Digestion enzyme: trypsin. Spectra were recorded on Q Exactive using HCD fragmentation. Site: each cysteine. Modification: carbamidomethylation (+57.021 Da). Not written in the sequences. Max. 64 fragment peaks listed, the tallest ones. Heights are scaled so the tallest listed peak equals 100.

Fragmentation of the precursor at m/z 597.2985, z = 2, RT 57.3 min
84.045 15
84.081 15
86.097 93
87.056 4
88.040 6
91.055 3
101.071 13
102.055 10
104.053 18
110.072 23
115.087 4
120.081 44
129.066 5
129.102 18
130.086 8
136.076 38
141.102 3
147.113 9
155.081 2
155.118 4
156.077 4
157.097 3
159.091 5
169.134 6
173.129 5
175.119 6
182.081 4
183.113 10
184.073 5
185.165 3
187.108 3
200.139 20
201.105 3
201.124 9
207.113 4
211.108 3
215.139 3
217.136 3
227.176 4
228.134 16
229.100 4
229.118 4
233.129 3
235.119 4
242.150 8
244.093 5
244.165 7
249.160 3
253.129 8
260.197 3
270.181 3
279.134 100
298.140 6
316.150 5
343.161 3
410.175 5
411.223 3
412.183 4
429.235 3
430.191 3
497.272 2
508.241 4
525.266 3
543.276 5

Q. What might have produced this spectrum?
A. {"NLDSLLQMPY": "secure"}

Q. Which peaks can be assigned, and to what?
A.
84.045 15 Imm-Q-NH3
84.081 15 unassigned
86.097 93 Imm-L/I
87.056 4 a1
88.040 6 Imm-D
91.055 3 unassigned
101.071 13 Imm-Q
102.055 10 unassigned
104.053 18 Imm-M
110.072 23 unassigned
115.087 4 unassigned
120.081 44 unassigned
129.066 5 unassigned
129.102 18 unassigned
130.086 8 unassigned
136.076 38 Imm-Y
141.102 3 unassigned
147.113 9 unassigned
155.081 2 unassigned
155.118 4 unassigned
156.077 4 unassigned
157.097 3 unassigned
159.091 5 unassigned
169.134 6 unassigned
173.129 5 int(SL-CO)
175.119 6 unassigned
182.081 4 y1
183.113 10 int(SL-H2O)
184.073 5 unassigned
185.165 3 unassigned
187.108 3 unassigned
200.139 20 a2
201.105 3 int(MP-CO)
201.124 9 int(SL)
207.113 4 unassigned
211.108 3 b2-NH3
215.139 3 unassigned
217.136 3 unassigned
227.176 4 int(LL)
228.134 16 b2
229.100 4 int(MP)
229.118 4 int(LD)
233.129 3 unassigned
235.119 4 unassigned
242.150 8 int(LQ)
244.093 5 unassigned
244.165 7 unassigned
249.160 3 unassigned
253.129 8 unassigned
260.197 3 unassigned
270.181 3 unassigned
279.134 100 y2
298.140 6 int(LDS-H2O)
316.150 5 int(LDS)
343.161 3 b3
410.175 5 y3
411.223 3 unassigned
412.183 4 b4-H2O
429.235 3 int(LDSL)
430.191 3 b4
497.272 2 unassigned
508.241 4 unassigned
525.266 3 b5-H2O
543.276 5 b5

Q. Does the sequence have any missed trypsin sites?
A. None were missed.

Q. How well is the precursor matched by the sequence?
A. Theoretical m/z 597.2972; mass error +2.2 ppm.